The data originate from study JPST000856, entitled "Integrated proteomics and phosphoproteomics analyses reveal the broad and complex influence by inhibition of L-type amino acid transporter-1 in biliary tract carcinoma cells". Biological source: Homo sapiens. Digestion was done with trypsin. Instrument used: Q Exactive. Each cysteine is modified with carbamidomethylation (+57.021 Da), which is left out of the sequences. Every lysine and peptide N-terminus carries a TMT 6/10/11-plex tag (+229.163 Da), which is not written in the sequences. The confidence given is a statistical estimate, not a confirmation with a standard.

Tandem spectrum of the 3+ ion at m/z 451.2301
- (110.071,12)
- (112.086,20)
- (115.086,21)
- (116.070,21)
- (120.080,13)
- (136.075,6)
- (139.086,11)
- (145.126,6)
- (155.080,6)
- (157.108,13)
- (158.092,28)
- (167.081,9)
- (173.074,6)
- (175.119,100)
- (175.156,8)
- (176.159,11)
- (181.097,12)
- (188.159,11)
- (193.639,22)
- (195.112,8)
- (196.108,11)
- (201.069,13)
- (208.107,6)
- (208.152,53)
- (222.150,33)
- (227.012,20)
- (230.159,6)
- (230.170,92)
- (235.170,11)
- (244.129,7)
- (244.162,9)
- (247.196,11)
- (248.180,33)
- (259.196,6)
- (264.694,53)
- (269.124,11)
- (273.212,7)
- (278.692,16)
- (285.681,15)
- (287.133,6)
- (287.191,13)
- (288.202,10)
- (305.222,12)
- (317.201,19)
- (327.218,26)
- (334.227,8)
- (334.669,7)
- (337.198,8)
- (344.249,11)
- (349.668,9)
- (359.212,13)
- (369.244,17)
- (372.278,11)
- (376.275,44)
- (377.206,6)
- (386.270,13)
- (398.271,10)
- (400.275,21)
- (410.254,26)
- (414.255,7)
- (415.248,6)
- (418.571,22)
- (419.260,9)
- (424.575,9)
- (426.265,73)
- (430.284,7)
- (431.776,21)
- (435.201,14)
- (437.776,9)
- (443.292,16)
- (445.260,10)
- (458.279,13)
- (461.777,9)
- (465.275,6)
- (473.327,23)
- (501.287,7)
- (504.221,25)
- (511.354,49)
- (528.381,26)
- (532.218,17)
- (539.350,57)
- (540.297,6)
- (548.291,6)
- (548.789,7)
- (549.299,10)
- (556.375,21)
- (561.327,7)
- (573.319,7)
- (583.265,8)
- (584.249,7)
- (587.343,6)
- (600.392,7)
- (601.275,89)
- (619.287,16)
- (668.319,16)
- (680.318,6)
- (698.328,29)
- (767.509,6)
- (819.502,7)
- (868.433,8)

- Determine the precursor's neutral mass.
  Mass (neutral) 1350.668 Da, computed as (m/z − 1.00728) × 3.

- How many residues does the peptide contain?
  Length: 9 residues.

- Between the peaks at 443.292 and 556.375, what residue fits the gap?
  The difference is 113.083, which corresponds to leucine or isoleucine (L/I), residue mass 113.084.

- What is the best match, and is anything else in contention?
  RGLPPS[Phospho]MER
Conf.: 99%

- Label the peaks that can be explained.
  112.086 -> Imm-R-NH3 | 157.108 -> y1-H2O | 158.092 -> y1-NH3 | 175.119 -> y1 | 193.639 -> b1++ | 222.150 -> b2++ | 230.170 -> cleaved tag | 278.692 -> b3++ | 287.133 -> y2-NH3 | 327.218 -> b4++ | 349.668 -> y6-H3PO4++ | 386.270 -> b1 | 410.254 -> b6-H3PO4++ | 418.571 -> precursor-H3PO4+++ | 426.265 -> b2-NH3 | 435.201 -> y3 | 443.292 -> b2 | 504.221 -> y4-H3PO4 | 528.381 -> a3 | 539.350 -> b3-NH3 | 540.297 -> b8-H3PO4++ | 556.375 -> b3 | 601.275 -> y5-H3PO4 | 698.328 -> y6-H3PO4 | 819.502 -> b6-H3PO4 | 868.433 -> y8-H3PO4

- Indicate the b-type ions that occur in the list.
  b1, b2, b3 and b4.

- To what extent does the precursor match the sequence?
  The deviation from the calculated m/z of 451.2300 is +0.2 ppm.

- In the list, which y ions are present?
  y1 and y3.